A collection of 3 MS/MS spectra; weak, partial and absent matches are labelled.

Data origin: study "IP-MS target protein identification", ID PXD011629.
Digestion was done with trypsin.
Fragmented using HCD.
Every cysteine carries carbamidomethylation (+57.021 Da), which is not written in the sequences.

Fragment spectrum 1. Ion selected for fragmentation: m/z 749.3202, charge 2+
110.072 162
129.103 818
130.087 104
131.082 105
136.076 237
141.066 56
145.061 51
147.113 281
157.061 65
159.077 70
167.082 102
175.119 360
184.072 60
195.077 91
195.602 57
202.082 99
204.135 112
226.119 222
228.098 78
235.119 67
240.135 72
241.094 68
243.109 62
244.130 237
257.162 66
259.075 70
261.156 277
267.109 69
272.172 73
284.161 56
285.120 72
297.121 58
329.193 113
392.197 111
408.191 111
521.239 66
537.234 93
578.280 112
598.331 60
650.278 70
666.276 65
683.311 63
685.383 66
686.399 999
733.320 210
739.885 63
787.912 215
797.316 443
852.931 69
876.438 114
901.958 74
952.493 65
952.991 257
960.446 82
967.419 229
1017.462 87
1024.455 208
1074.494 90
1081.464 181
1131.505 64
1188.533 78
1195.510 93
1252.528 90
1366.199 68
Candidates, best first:
- ASSGGGGGGLMEEM(ox)NK (0.55)
- ASSGGGGGGLM(ox)EEMNK (0.40)
Localization is not certain.
Annotated peaks for the first candidate: y1-H2O at 129.10; y1-NH3 at 130.09; a2 at 131.08; b2-H2O at 141.07; y1 at 147.11; b2 at 159.08; SGG-H2O internal at 184.07; SGG internal at 202.08; b3-H2O at 228.10; y2-NH3 at 244.13; y2 at 261.16; b4-H2O at 285.12; y3 at 408.19; y4 at 537.23; y5 at 666.28; b10-H2O at 683.31; y6-CH4SO at 733.32; y6 at 797.32; y9-CH4SO at 960.45; y8 at 967.42; y10-CH4SO at 1017.46; y9 at 1024.46; y11-CH4SO at 1074.49; y10 at 1081.46; y12-CH4SO at 1131.51; y13-CH4SO at 1188.53; y12 at 1195.51; y13 at 1252.53

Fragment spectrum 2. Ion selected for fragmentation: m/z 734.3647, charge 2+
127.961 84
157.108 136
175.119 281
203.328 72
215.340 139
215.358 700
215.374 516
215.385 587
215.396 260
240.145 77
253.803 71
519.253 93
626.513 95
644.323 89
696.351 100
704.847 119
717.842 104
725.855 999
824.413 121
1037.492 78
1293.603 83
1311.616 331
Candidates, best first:
- RQVMEQHQQQR (0.99)
Annotated peaks: y1-H2O at 157.11; y1 at 175.12; b8^2+ at 519.25; b5 at 644.32; y5 at 696.35; precursor-NH3^2+ at 725.86; y6 at 824.41; b8 at 1037.49; b10 at 1293.60; y10 at 1311.62

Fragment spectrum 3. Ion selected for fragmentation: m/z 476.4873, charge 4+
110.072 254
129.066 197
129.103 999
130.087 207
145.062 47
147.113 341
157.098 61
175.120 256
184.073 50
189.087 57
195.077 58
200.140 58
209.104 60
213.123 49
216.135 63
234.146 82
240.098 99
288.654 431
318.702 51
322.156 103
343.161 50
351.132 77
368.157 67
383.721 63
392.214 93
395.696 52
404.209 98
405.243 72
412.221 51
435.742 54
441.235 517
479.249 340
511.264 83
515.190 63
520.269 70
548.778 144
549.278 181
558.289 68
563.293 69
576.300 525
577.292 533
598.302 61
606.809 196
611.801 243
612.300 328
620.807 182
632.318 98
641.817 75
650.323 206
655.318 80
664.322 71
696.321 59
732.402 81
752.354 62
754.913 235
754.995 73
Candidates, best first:
- RVQRPEDASGGSSPSGTSK (0.99)
Annotated peaks: y1-H2O at 129.10; y1-NH3 at 130.09; SG internal at 145.06; y1 at 147.11; TS internal at 189.09; y2-H2O at 216.14; y2 at 234.15; y6^2+ at 288.65; PSGT internal at 343.16; b6^2+ at 383.72; y4 at 392.21; b7^2+ at 441.24; y5 at 479.25; b9-H2O^2+ at 511.26; b9^2+ at 520.27; b10^2+ at 548.78; b10^2+ M+1 at 549.28; y6-H2O at 558.29; y6 at 576.30; b11^2+ at 577.29; b12-H2O^2+ at 611.80; b12-H2O^2+ M+1 at 612.30; b12^2+ at 620.81; b13-H2O^2+ at 655.32; b13^2+ at 664.32